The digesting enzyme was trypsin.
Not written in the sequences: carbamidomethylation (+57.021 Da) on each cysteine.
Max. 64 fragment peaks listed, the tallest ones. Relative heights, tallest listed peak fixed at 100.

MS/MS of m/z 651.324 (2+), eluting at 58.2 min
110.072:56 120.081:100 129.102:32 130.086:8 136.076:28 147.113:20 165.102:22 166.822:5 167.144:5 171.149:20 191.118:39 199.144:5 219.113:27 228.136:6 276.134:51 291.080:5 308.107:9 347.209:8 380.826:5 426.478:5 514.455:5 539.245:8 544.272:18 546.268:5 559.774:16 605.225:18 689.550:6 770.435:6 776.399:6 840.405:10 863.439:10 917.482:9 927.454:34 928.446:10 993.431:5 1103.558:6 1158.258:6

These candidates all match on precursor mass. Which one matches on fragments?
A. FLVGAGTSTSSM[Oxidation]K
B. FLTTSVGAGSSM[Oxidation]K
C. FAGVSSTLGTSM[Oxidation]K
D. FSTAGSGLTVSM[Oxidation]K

C, FAGVSSTLGTSM[Oxidation]K. b and y ions matched to peaks: 1 for A, 1 for B, 6 for C and 1 for D.

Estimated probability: 0.99
Peak annotations: 120.08: imm. F | 129.10: y1-H2O | 130.09: y1-NH3 | 147.11: y1 | 191.12: a2 | 219.11: b2 | 228.14: AGV internal | 276.13: b3 | 539.25: y5 | 840.41: y8 | 927.45: y9